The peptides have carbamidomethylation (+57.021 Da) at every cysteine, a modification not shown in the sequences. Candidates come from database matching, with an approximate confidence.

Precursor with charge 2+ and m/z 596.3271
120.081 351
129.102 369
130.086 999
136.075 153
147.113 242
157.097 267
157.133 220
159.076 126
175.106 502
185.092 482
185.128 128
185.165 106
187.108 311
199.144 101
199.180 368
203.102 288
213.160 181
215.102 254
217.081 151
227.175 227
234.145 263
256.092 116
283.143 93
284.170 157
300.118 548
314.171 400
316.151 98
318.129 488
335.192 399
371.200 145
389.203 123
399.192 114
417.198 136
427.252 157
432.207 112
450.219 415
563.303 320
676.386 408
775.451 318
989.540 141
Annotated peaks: 147.113 [y1], 234.145 [y2], 335.192 [y3], 450.219 [y4], 563.303 [y5], 676.386 [y6], 775.451 [y7], 989.540 [y9], 203.102 [b2], 318.129 [b3], 417.198 [b4], 129.102 [y1-H2O], 130.086 [y1-NH3], 432.207 [y4-H2O], 185.092 [b2-H2O], 300.118 [b3-H2O], 175.106 [a2], 389.203 [a4], 185.165 [int VL-CO], 187.108 [int DV-CO], 199.144 [int VV], 199.180 [int LI-CO], 213.160 [int VL], 215.102 [int DV], 217.081 [int TD], 227.175 [int LI], 314.171 [int DVV], 316.151 [int TDV], 427.252 [int DVVL]
Top candidate: TTDVVLIDTSK [99%]
Modifications: none | Molecular formula: C51H90N12O20 | Calculated mass: 1190.6394 Da | Precursor error: +0.2 ppm | Intensity explained: 83% | Cleavages seen: 9 of 10 | Observed mass: 1190.640 Da

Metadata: Species in the dataset: Candida albicans and Proteus mirabilis HI4320. Enzyme used for proteolysis: trypsin. The measurements were made on Q Exactive HF.